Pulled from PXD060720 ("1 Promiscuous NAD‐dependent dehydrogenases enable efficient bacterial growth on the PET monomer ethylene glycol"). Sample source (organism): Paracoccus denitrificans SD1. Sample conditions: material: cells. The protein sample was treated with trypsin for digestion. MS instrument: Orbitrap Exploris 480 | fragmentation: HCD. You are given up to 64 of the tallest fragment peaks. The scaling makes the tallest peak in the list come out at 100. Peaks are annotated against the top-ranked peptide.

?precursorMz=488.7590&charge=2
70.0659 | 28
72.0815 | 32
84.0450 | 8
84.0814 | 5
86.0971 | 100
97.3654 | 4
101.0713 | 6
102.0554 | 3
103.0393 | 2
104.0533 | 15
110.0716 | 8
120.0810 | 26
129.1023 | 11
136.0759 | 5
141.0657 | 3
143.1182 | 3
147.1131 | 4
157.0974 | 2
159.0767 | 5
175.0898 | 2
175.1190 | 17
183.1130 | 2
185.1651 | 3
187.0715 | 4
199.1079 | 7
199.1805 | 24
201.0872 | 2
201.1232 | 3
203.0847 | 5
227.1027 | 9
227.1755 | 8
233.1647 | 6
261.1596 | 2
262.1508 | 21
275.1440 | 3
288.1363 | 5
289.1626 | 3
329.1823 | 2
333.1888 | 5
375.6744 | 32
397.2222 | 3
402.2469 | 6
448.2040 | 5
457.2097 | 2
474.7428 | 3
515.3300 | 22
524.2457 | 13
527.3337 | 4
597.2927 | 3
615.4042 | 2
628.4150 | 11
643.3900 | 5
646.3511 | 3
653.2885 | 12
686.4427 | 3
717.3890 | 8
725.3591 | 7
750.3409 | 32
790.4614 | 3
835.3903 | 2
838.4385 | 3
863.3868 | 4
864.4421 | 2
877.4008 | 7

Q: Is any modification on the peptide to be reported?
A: Nope.

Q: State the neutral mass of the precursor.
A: Mass (neutral) 975.503 Da, computed as (m/z − 1.00728) × 2.

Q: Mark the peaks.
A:
* 175.1190 = y(1) +R
* 262.1508 = y(2) +S
* 524.2457 = y(4) +FD
* 653.2885 = y(5) +E
* 750.3409 = y(6) +P
* 375.6744 = y(6)²⁺
* 227.1755 = b(2) +IL
* 199.1805 = a(2)
* 199.1079 = internal PE-CO
* 227.1027 = internal PE
* 70.0659 = immonium P
* 84.0450 = immonium E-H2O
* 86.0971 = immonium L/I
* 102.0554 = immonium E
* 120.0810 = immonium F

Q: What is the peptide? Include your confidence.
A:
  ILPEFDSR - 0.98
Probable co-eluting peptide: KPQDQQIILLNR (3+, m/z 489.29): y(2) 289.1626, y(3) 402.2469, y(4) 515.3300, y(5) 628.4150, b(6) 725.3591, b(7) 838.4385